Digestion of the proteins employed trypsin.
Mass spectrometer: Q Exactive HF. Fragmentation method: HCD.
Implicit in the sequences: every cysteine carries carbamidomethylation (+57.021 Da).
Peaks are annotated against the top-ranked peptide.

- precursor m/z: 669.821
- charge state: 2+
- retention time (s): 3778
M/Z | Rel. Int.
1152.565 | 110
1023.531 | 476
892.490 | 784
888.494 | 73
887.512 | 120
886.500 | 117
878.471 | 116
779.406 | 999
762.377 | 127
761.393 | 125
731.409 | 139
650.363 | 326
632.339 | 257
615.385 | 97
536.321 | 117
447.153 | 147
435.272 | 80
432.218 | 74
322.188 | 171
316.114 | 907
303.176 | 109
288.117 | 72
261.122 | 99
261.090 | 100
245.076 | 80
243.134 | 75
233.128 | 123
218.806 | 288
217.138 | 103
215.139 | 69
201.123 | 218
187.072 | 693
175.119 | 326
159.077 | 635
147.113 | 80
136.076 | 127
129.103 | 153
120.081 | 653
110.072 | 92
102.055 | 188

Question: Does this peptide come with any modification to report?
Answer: None to report.

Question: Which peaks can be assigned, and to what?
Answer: y1 at 175.119, y2 at 322.188, y3 at 435.272, y4 at 536.321, y5 at 650.363, y6 at 779.406, y7 at 892.490, y8 at 1023.531, y9 at 1152.565, b2 at 187.072, b3 at 316.114, b4 at 447.153, y6-H2O at 761.393, y6-NH3 at 762.377, a2 at 159.077, a3 at 288.117, internal TL at 215.139, internal IE at 243.134, internal EM at 261.090, E immonium at 102.055, F immonium at 120.081

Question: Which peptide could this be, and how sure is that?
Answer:
1. DAEMIENTLFR: near certain

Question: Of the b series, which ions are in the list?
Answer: b2, b3 and b4.

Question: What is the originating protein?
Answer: Protein Obscurin (Obsc, A8DYP0), residues 1131 to 1141.

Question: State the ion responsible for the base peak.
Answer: The peak at m/z 779.406 is assigned to y6, which represents the last 6 residues (ENTLFR), charge 1+.